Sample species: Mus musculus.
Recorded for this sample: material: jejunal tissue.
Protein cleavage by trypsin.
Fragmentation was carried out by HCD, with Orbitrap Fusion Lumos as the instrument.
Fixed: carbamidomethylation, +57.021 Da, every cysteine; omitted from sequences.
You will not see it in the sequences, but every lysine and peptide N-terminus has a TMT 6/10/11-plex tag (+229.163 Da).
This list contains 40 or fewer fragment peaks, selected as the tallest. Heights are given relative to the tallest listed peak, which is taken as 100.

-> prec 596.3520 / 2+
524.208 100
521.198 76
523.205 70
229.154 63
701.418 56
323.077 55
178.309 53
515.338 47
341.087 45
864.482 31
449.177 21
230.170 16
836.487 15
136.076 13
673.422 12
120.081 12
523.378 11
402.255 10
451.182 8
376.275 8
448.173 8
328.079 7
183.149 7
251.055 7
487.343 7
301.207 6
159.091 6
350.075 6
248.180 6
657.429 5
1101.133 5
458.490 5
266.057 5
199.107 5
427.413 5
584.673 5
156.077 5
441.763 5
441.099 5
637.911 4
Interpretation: ATLWYVPL
Assignment confidence: firm, 98%
PTMs: only the fixed ones
Molecular formula: C57[13C]4H91N10[15N]O13
Monoisotopic mass: 1190.6902 Da
Precursor error: -0.7 ppm
Measured neutral mass: 1190.689 Da
Peptide ends: one end was not made by the enzyme
Matched peaks:
524.208 100 ?
521.198 76 ?
523.205 70 ?
229.154 63 y2
701.418 56 b4
323.077 55 ?
178.309 53 ?
515.338 47 b3
341.087 45 ?
864.482 31 b5
449.177 21 ?
230.170 16 tag ion
836.487 15 a5
136.076 13 imm. Y
673.422 12 a4
120.081 12 ?
523.378 11 ?
402.255 10 b2
451.182 8 ?
376.275 8 ?
448.173 8 ?
328.079 7 ?
183.149 7 ?
251.055 7 ?
487.343 7 a3
301.207 6 b1
159.091 6 imm. W
350.075 6 ?
248.180 6 ?
657.429 5 ?
1101.133 5 ?
458.490 5 ?
266.057 5 ?
199.107 5 ?
427.413 5 ?
584.673 5 ?
156.077 5 ?
441.763 5 ?
441.099 5 ?
637.911 4 ?